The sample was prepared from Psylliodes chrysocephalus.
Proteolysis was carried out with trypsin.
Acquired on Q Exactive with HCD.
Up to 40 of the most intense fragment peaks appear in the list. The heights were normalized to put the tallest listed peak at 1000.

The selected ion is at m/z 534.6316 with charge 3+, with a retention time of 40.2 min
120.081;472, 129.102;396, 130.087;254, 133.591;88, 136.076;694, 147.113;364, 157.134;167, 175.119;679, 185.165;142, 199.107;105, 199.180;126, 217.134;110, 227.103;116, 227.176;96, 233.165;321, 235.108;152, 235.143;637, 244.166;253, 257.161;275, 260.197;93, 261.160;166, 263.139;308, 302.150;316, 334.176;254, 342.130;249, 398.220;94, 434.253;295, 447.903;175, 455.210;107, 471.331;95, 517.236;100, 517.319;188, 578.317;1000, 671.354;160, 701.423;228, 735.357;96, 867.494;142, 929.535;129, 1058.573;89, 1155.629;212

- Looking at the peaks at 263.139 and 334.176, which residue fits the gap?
  The residue mass of alanine (A) is 71.037, which matches the gap of 71.037.

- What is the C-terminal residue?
  It is lysine (K).

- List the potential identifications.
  {"VYALPEDITEVKPK": "99%"}

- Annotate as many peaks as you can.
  {"y(1) +K": 147.113, "y(2) +P": 244.166, "y(4) +VK": 471.331, "y(6) +TE": 701.423, "y(8) +DI": 929.535, "y(9) +E": 1058.573, "y(10) +P": 1155.629, "y(10)(2+)": 578.317, "b(2) +VY": 263.139, "b(3) +A": 334.176, "y(1)-18": 129.102, "y(1)-17": 130.087, "b(12)-17(2+)": 671.354, "a(2)": 235.143, "internal PE-28": 199.107, "internal PE": 227.103, "internal YA": 235.108, "internal PED": 342.130, "Y immonium": 136.076}

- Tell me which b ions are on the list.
  b2 and b3.

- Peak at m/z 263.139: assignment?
  The ion b(2) gives the peak at m/z 263.139; it corresponds to the first 2 residues (VY), charge 1+.

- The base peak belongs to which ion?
  m/z 578.317 is y(10)(2+): the last 10 residues (PEDITEVKPK), charge 2+.